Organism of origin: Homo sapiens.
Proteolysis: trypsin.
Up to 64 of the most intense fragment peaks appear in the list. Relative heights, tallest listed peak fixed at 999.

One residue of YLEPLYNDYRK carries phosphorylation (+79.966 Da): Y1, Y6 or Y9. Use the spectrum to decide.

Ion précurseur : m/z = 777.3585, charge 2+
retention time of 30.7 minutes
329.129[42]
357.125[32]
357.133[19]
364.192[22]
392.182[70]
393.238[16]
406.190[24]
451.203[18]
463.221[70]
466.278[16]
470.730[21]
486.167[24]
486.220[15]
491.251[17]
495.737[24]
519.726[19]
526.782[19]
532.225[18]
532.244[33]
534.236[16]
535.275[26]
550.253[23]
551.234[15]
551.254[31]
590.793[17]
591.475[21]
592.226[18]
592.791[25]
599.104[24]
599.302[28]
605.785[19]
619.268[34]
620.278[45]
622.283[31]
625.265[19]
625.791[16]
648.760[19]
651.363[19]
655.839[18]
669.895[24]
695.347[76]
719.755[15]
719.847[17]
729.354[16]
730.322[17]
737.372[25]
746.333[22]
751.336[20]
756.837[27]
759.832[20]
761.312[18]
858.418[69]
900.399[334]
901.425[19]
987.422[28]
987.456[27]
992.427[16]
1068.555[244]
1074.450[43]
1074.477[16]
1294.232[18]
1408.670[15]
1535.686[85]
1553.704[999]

Modified at Y1: Y[+79.9663]LEPLYNDYRK. There is a fit between b2 at 357.125, y6 at 858.418 and y8 at 1068.555 and Y1, and none between b2 at 357.125, y6 at 858.418 and y8 at 1068.555 and Y6. The fragment evidence, y5 at 695.347, y6 at 858.418 and y8 at 1068.555, agrees with Y1 but not with Y9.

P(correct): 99%
Ions assigned: a2 (329.129), b2 (357.125), y3 (466.278), b3 (486.167), y9-NH3 2+ (590.793), y9 2+ (599.302), y10 2+ (655.839), y5 (695.347), y6 (858.418), y8 (1068.555), prec (1553.704)